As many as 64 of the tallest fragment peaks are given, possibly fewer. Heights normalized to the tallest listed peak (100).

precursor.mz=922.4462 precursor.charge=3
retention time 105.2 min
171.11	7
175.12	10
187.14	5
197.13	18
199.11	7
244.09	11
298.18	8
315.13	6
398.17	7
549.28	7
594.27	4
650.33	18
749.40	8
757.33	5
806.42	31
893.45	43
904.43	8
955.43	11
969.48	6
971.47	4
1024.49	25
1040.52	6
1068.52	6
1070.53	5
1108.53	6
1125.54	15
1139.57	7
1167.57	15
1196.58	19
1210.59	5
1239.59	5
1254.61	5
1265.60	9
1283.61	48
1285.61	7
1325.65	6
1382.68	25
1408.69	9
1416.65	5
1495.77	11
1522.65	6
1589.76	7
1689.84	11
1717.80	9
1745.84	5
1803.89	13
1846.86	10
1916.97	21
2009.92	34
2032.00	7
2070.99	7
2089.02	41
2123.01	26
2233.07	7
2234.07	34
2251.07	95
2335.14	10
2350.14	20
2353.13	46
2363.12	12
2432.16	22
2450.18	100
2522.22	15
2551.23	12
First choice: unknown
Observed mass: 2764.317 Da

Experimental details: The digest was prepared with trypsin. Spectrometer: Orbitrap Fusion Lumos.